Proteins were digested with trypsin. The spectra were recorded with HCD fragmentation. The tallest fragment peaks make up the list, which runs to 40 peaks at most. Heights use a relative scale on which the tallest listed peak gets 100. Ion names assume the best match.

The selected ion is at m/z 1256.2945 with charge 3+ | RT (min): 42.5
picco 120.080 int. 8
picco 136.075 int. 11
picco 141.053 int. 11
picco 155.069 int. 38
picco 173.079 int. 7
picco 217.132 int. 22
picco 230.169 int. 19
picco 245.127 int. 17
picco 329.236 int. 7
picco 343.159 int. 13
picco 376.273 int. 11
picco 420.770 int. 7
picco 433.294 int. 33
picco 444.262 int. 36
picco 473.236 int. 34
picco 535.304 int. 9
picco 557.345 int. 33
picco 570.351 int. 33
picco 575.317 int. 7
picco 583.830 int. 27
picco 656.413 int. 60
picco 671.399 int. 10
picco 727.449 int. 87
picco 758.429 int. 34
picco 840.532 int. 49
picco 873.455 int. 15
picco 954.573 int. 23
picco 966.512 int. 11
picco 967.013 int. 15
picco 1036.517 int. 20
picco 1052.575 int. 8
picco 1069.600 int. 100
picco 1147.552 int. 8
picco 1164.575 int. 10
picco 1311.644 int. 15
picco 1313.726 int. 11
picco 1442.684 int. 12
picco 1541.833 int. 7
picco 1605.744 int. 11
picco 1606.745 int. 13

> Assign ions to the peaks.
{"y1+": 376.273, "y2+": 433.294, "y3+": 570.351, "y4+": 671.399, "y5+": 758.429, "y6+": 873.455, "y7+": 1036.517, "y8+": 1164.575, "y9+": 1311.644, "y10+": 1442.684, "y11+": 1605.744, "b1+": 329.236, "b2+": 444.262, "b3+": 557.345, "b4+": 656.413, "b5+": 727.449, "b6+": 840.532, "b7+": 954.573, "b8+": 1069.600, "b10+": 1313.726, "b12+": 1541.833, "y8-NH3+": 1147.552, "b8-NH3+": 1052.575, "internal-PF-CO": 217.132, "internal-PF": 245.127, "internal-IND": 343.159, "internal-DPFI": 473.236, "immonium F": 120.080, "immonium Y": 136.075, "cleaved tag": 230.169, "y11+ 13C": 1606.745}

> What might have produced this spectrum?
(tmt)-VDIVAINDPFIDLNYMVYMFQYDSTHGK(tmt)
Certainty: secure, 99%

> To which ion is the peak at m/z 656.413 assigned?
The signal at m/z 656.413 corresponds to b4+, namely the first 4 residues (VDIV), charge 1+.

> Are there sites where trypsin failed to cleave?
It has none.